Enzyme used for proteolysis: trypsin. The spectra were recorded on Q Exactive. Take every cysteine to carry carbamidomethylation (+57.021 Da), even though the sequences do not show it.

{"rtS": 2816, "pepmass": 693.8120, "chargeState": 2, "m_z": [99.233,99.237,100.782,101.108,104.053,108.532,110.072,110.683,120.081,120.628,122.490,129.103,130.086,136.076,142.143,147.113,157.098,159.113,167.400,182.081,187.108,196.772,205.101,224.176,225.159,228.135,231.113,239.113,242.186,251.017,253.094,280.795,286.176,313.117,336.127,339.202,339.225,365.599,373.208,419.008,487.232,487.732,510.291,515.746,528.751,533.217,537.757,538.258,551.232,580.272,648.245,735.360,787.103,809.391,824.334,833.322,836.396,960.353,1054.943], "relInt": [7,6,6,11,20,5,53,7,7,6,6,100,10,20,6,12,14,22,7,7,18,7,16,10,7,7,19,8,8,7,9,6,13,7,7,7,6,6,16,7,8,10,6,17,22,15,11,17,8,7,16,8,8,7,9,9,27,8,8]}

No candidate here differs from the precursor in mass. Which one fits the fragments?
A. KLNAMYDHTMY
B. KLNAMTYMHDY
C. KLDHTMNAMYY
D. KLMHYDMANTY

Selected: A, KLNAMYDHTMY. Looking at matched b and y ions, we get 8 for A, 3 for B, 2 for C and 3 for D.

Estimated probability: 0.99
Labelled peaks: y1 at 182.081; y2 at 313.117; y4 at 551.232; y7 at 960.353; b2 at 242.186; b7 at 836.396; b8²⁺ at 487.232; b9²⁺ at 537.757; y4-H2O at 533.217; y5-H2O at 648.245; b2-H2O at 224.176; b2-NH3 at 225.159; b3-NH3 at 339.202; b9-H2O²⁺ at 528.751; a1 at 101.108; immonium M at 104.053; immonium H at 110.072; immonium Y at 136.076; b8²⁺ isotope at 487.732